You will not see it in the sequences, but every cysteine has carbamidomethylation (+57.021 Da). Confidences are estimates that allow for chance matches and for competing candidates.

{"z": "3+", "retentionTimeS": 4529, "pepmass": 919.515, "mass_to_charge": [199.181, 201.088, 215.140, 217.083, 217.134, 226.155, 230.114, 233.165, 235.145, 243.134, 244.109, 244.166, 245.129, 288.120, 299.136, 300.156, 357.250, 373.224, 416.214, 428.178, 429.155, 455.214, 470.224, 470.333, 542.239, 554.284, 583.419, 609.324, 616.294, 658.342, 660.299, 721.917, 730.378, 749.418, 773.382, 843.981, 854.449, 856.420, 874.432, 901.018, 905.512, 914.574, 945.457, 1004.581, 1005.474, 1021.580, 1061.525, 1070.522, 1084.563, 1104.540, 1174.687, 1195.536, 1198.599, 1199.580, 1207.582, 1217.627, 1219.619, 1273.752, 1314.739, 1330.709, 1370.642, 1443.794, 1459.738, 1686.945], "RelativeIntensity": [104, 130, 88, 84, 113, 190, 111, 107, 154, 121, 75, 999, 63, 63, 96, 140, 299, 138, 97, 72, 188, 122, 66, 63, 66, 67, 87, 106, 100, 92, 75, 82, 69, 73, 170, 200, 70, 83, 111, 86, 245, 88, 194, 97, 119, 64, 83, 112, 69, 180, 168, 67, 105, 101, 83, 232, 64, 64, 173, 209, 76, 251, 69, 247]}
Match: VAESTQVLELPFKGDDITMVLILPK
Reliability: 90%
Molecular formula: C126H210N28O38S | Calculated monoisotopic mass: 2755.5082 Da | Explained intensity: 38% | Bonds covered: 11 of 24 | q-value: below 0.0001 | Protein's organism: Bos taurus | Neutral mass: 2755.523 Da | Residues whose order the peaks leave open: V1-E3, S4-Q6, L8-L10, P11-F12, G14-I17, T18-V20, P24-K25
Assigned peaks:
| m/z | ion |
|---|---|
| 226.155 | y2-H2O |
| 244.166 | y2 |
| 288.120 | AES internal |
| 300.156 | b3 |
| 357.250 | y3 |
| 373.224 | PFK internal |
| 416.214 | STQV internal |
| 470.224 | b5-H2O |
| 470.333 | y4 |
| 583.419 | y5 |
| 616.294 | b6 |
| 660.299 | PFKGDD internal |
| 721.917 | y13²⁺ |
| 843.981 | y15²⁺ |
| 914.574 | y8 |
| 1021.580 | y18²⁺ |
| 1314.739 | y12 |
| 1686.945 | y15 |
Looks chimeric with: LVDTFLEDVKNLYHSEAFSINFR/3 at m/z 919.80, with y7 854.449, y9 1070.522, y10 1207.582, y11 1370.642

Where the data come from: Sampled organism(s): Homo sapiens. The study asks how knockdown of the Rho GTPase-activating protein srGAP1 changes the proteins secreted by MDA-MB-231 breast cancer cells, in relation to metastasis. Conditioned media from control and srGAP1 shRNA knockdown cells were compared by label-free proteomics, with three biological replicates each measured in technical duplicate. The enzyme used for digestion was trypsin. Spectra were acquired on Q Exactive HF.